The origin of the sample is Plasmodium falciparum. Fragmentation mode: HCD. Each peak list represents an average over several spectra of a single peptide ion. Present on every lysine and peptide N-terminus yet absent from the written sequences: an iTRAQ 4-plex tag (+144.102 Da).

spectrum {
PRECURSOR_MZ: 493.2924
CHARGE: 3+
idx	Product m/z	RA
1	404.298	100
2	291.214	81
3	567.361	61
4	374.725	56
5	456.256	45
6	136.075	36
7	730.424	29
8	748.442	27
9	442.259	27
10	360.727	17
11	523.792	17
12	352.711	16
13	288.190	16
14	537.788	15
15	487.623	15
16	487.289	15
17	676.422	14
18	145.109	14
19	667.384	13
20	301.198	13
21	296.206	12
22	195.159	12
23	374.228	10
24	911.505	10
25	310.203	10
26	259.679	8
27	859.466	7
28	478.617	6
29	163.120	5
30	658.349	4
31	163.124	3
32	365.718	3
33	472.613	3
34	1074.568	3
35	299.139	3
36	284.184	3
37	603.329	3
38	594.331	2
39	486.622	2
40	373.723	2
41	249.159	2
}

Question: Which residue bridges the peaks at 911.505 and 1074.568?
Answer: Observed 163.063, residue mass 163.063, matched to tyrosine (Y).

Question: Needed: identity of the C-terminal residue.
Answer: The residue is lysine (K).

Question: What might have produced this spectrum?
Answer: KTTEYYLK
Posterior probability: 0.99

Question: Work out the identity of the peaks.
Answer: 404.298 y2, 291.214 y1, 567.361 y3, 374.725 b4^2, 456.256 b5^2, 136.075 Y immonium, 730.424 y4, 748.442 b4, 537.788 b6^2, 487.623 precursor-18^3 13C, 487.289 precursor-18^3, 145.109 intact tag, 301.198 b3-18^2, 911.505 b5, 310.203 b3^2, 259.679 b2^2, 859.466 y5, 365.718 y4^2, 1074.568 b6, 284.184 y3^2, 594.331 b7^2

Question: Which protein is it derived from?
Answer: High molecular weight rhoptry protein 2 (RhopH2, C0H571), residues 494 to 501.